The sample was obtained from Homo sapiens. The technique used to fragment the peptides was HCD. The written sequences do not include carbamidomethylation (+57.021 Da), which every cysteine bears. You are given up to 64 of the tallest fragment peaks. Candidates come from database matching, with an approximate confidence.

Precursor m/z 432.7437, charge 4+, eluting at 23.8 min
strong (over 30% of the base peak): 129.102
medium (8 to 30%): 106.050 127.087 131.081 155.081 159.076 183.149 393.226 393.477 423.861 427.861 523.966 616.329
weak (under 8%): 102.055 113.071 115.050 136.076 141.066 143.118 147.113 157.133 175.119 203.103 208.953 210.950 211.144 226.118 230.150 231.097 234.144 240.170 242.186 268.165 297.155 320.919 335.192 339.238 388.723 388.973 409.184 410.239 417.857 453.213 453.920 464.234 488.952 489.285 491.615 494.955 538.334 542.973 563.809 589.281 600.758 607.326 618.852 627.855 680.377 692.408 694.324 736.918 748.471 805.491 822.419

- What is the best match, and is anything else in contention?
  TGPIKPQAIKTEETKS
ID confidence: very high

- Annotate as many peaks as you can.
  102.055 imm(E), 106.050 y1, 131.081 a2, 141.066 b2-H2O, 159.076 b2, 234.144 y2, 268.165 internal-GPI, 297.155 internal-PQA, 335.192 y3, 339.238 internal-PIK, 393.226 y14++++, 393.477 y14++++ M+1, 410.239 internal-PQAI, 453.920 y12+++, 464.234 y4, 491.615 y13+++, 523.966 y14+++, 538.334 internal-PQAIK, 542.973 y15+++, 607.326 y11-H2O++, 616.329 y11++, 680.377 y12++, 694.324 y6, 736.918 y13++, 822.419 y7